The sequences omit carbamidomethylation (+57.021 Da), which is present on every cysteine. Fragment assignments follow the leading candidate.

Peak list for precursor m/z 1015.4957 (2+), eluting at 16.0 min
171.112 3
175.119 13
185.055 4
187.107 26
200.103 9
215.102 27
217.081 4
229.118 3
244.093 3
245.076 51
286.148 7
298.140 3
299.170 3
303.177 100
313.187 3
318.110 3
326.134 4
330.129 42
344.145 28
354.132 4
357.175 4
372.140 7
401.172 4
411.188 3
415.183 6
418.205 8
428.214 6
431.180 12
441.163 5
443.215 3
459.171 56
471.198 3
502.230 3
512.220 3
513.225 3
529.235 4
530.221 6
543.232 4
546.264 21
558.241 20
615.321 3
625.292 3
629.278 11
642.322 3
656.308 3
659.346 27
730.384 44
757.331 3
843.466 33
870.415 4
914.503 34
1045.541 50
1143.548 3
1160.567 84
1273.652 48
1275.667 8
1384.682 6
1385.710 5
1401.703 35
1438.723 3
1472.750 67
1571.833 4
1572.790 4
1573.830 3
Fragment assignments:
  175.119 y1
  303.177 y2
  418.205 y3
  546.264 y4
  659.346 y5
  730.384 y6
  843.466 y7
  914.503 y8
  1045.541 y9
  1160.567 y10
  1273.652 y11
  1401.703 y12
  1472.750 y13
  1571.833 y14
  215.102 b2
  330.129 b3
  459.171 b4
  558.241 b5
  629.278 b6
  757.331 b7
  870.415 b8
  286.148 y2-NH3
  401.172 y3-NH3
  529.235 y4-NH3
  642.322 y5-NH3
  1143.548 y10-NH3
  1384.682 y12-NH3
  441.163 b4-H2O
  187.107 a2
  171.112 int VA
  200.103 int AQ
  217.081 int DE-CO
  229.118 int EV
  244.093 int QD
  245.076 int DE
  299.170 int VAQ
  313.187 int AQL
  318.110 int DMA
  326.134 int VDE-H2O
  344.145 int VDE
  357.175 int QLD
  415.183 int DEVA
  428.214 int EVAQ
  443.215 int VDEV
Proposed peptide: DVDEVAQLDMALALQDQR (confidence 0.99)
Modified residues: none | Formula: C84H140N24O32S | Calculated mass: 2028.9786 Da | Precursor mass error: -0.9 ppm | Share of listed intensity explained: 91% | Residues whose order the peaks leave open: D1-V2

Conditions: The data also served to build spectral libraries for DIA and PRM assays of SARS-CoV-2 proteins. Protease: trypsin. Note that the instrument was Orbitrap Fusion Lumos.